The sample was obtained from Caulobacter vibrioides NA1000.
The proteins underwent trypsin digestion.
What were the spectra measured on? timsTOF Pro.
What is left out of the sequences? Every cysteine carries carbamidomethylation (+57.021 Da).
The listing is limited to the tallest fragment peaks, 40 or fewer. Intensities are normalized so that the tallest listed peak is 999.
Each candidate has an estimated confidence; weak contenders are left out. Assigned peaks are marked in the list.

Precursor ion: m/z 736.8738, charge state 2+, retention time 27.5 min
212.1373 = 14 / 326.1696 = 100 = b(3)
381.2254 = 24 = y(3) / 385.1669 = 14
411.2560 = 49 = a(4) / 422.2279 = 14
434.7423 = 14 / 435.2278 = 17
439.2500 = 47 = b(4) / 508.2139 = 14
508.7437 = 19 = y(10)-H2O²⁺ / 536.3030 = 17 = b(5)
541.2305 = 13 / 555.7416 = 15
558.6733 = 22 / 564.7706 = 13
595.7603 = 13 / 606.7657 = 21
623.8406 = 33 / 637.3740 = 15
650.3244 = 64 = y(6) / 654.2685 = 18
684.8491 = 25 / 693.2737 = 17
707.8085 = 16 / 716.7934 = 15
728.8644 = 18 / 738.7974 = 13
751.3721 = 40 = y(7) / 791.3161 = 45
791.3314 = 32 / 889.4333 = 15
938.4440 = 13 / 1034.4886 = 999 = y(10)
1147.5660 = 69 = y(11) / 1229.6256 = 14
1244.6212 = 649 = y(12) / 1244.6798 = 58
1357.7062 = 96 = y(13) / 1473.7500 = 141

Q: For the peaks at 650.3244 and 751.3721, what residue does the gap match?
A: Delta = 101.0477; match: threonine (T) (residue mass 101.0477).

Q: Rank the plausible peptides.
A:
* DLPLPDATGPDHPK: confident, 99%

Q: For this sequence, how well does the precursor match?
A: Since the calculated m/z is 736.8726, the error works out to +1.6 ppm.

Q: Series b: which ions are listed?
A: b3, b4 and b5.

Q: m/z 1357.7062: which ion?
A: That peak, m/z 1357.7062, is y(13): the last 13 residues (LPLPDATGPDHPK), charge 1+.

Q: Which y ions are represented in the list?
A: y3, y6, y7, y10, y11, y12 and y13.